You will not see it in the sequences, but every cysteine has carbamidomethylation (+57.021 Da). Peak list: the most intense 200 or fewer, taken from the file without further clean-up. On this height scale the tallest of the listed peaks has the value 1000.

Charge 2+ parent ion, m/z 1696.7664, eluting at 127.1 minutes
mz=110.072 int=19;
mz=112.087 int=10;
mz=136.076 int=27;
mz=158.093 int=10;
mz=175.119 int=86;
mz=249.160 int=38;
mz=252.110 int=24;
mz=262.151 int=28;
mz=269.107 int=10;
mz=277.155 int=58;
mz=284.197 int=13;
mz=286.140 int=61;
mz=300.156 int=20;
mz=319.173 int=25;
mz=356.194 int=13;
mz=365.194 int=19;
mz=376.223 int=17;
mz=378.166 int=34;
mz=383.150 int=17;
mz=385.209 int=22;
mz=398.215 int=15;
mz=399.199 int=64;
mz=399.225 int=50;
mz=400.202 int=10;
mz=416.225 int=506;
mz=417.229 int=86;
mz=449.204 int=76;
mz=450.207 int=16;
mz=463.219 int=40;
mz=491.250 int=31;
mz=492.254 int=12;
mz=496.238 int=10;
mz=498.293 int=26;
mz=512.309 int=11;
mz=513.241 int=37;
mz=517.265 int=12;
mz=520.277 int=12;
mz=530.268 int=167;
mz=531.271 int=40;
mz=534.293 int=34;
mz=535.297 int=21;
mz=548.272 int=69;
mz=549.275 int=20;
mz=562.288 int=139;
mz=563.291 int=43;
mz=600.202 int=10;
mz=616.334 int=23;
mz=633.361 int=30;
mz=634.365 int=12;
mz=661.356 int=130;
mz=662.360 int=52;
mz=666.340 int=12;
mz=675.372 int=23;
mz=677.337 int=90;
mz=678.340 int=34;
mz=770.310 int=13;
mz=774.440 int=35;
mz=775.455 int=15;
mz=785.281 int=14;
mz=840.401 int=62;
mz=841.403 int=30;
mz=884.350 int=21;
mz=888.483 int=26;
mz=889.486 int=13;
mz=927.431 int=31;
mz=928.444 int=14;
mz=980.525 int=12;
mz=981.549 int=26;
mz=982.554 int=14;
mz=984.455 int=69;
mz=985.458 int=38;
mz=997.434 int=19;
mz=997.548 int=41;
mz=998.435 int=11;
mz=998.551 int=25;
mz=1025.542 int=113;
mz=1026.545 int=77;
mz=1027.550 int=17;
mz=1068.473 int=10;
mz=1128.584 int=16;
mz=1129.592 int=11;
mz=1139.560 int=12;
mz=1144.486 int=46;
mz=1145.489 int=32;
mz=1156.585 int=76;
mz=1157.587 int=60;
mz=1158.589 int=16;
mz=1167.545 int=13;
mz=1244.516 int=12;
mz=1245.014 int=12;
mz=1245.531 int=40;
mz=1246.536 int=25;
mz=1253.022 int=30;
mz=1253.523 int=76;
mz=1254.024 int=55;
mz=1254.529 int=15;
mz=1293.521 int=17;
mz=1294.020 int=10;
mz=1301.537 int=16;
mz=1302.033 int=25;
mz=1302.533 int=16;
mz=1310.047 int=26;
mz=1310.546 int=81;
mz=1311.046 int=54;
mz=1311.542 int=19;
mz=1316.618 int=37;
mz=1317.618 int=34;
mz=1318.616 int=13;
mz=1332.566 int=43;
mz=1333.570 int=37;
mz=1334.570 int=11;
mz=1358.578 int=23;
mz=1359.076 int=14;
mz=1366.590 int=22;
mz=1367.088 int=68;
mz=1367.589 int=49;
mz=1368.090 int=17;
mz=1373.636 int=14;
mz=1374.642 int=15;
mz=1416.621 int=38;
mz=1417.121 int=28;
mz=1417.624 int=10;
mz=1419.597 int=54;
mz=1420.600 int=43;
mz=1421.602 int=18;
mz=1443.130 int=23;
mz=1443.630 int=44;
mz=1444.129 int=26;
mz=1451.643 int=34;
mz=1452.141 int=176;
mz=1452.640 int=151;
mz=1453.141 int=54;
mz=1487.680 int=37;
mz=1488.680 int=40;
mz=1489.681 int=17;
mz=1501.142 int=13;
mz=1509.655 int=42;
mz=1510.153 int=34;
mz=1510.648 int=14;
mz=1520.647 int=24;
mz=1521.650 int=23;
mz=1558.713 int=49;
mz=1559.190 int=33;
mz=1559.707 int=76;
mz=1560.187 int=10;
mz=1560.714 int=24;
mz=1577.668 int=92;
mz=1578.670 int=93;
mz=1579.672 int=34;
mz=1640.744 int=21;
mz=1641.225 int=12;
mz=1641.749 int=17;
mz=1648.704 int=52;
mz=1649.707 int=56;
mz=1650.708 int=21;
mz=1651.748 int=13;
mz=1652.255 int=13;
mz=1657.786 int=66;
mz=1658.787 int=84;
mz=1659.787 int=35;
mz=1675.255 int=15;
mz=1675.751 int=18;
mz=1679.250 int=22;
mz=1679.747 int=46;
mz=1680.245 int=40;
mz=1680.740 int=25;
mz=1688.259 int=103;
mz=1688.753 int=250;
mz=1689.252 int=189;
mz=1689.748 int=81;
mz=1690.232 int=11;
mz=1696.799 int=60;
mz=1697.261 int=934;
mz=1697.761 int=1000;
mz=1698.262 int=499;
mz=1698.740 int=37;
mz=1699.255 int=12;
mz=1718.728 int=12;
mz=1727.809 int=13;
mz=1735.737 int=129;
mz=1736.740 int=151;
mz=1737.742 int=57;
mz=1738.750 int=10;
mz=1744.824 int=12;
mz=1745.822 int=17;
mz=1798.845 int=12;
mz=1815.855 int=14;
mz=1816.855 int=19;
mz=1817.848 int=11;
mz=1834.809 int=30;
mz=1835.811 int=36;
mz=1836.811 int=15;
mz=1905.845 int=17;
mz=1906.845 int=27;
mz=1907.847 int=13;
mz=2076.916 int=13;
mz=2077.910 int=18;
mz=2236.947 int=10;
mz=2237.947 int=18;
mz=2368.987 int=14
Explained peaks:
mz,ion
175.119,y1
262.151,y2
319.173,y3
416.225,y4
530.268,y5
677.337,y6
840.401,y7
927.431,y8
984.455,y9
1144.486,y10
1245.531,y11
1332.566,y12
1419.597,y13
1520.647,y14
1577.668,y15
1648.704,y16
1735.737,y17
1834.809,y18
1905.845,y19
2076.916,y21
2236.947,y22
1253.022,y24^2
1310.047,y25^2
1366.590,y26^2
1451.643,y28^2
277.155,b2
376.223,b3
491.250,b4
562.288,b5
661.356,b6
774.440,b7
888.483,b8
1025.542,b9
1156.585,b10
1316.618,b11
1373.636,b12
1487.680,b13
1558.713,b14
1657.786,b15
1744.824,b16
1815.855,b17
158.093,y1-NH3
398.215,y4-H2O
399.199,y4-NH3
513.241,y5-NH3
1244.516,y24-NH3^2
1301.537,y25-NH3^2
1443.130,y28-NH3^2
1139.560,b10-NH3
1640.744,b15-NH3
249.160,a2
534.293,a5
633.361,a6
997.548,a9
1128.584,a10
1688.259,precursor-NH3^2
252.110,internal NH
269.107,internal HM
284.197,internal AVI
286.140,internal VDA
365.194,internal INH
378.166,internal YVD
383.150,internal NHM
385.209,internal VDAV
399.225,internal DAVI
449.204,internal YVDA
110.072,imm(H)
112.087,imm(R-NH3)
136.076,imm(Y)
400.202,y4-NH3 isotope
417.229,y4 isotope
450.207,internal YVDA isotope
492.254,b4 isotope
531.271,y5 isotope
535.297,a5 isotope
563.291,b5 isotope
634.365,a6 isotope
662.360,b6 isotope
678.340,y6 isotope
841.403,y7 isotope
889.486,b8 isotope
985.458,y9 isotope
998.551,a9 isotope
1026.545,b9 isotope
1027.550,b9 2nd isotope
1129.592,a10 isotope
1145.489,y10 isotope
1157.587,b10 isotope
1158.589,b10 2nd isotope
1245.014,y24-NH3^2 isotope
1246.536,y11 isotope
1253.523,y24^2 isotope
1254.024,y24^2 2nd isotope
1254.529,y24^2 3rd isotope
1302.033,y25-NH3^2 isotope
1302.533,y25-NH3^2 2nd isotope
1317.618,b11 isotope
1318.616,b11 2nd isotope
1333.570,y12 isotope
1334.570,y12 2nd isotope
1367.088,y26^2 isotope
1367.589,y26^2 2nd isotope
1368.090,y26^2 3rd isotope
1374.642,b12 isotope
1420.600,y13 isotope
1421.602,y13 2nd isotope
1443.630,y28-NH3^2 isotope
1444.129,y28-NH3^2 2nd isotope
1488.680,b13 isotope
1489.681,b13 2nd isotope
1521.650,y14 isotope
1559.707,b14 isotope
1560.714,b14 2nd isotope
1578.670,y15 isotope
1579.672,y15 2nd isotope
1641.749,b15-NH3 isotope
1649.707,y16 isotope
1650.708,y16 2nd isotope
1658.787,b15 isotope
1659.787,b15 2nd isotope
1688.753,precursor-NH3^2 isotope
1689.252,precursor-NH3^2 2nd isotope
1689.748,precursor-NH3^2 3rd isotope
1736.740,y17 isotope
1737.742,y17 2nd isotope
1738.750,y17 3rd isotope
1745.822,b16 isotope
1816.855,b17 isotope
1817.848,b17 2nd isotope
1835.811,y18 isotope
1836.811,y18 2nd isotope
1906.845,y19 isotope
1907.847,y19 2nd isotope
2077.910,y21 isotope
2237.947,y22 isotope
First choice: IYVDAVINHMCGNAVSAGTSSTCGSYFNPGSR
Est. probability: 99%
Could also be: none close
Modified residues: only the fixed ones
Formula: C142H218N42O49S3
Error: +4.8 ppm
Share of listed intensity explained: 60%
Bond coverage: 30 of 31
Order not fixed by the main ion series: I1-Y2

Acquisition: In terms of species, the sample is from Homo sapiens. Sample conditions: material: stimulated saliva; extract: LysC and trypsin digest; method: nano-LC C18 reversed phase, Q Exactive HF, top12 DDA HCD. Digestion was done with trypsin. Peptides were fragmented with HCD.